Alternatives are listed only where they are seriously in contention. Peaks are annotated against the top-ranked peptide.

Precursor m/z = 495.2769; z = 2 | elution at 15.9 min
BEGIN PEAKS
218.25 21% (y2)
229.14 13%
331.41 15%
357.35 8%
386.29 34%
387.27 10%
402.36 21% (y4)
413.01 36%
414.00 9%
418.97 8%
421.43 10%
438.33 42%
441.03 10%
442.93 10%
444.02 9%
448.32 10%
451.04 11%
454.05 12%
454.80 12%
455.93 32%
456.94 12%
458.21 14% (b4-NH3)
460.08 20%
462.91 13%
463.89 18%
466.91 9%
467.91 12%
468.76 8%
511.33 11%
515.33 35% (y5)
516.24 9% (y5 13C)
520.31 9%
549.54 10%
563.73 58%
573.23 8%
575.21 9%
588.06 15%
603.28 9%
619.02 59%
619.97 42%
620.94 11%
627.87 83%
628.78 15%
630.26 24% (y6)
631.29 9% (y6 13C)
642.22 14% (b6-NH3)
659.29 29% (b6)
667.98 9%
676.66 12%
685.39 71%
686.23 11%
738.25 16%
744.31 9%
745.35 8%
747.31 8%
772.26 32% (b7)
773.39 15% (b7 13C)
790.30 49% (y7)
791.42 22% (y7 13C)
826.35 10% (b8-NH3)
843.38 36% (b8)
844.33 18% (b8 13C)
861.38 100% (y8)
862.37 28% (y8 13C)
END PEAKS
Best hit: KAC(cam)DIALAK, very high, 99%
PTMs: carbamidomethylation on C3; Formula: C42H76N12O13S; Error: +1.7 ppm; Explained intensity: 36%; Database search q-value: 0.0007; Residues whose order the peaks leave open: none

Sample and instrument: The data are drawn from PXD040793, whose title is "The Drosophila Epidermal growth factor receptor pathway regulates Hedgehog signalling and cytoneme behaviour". The specimen is from Drosophila melanogaster. Recorded for this sample: material: whole larvae; genotype: act-Gal4, Gal80ts > UAS-Ihog-RFP; treatment: RFP-Trap pull-down of Ihog-RFP; time: 18 h transgene expression; extract: RFP-Trap immunoprecipitate. enzyme=trypsin. The spectra come from LTQ Orbitrap Velos, and fragmentation was by CID. Fragment tolerance: 0.5 m/z.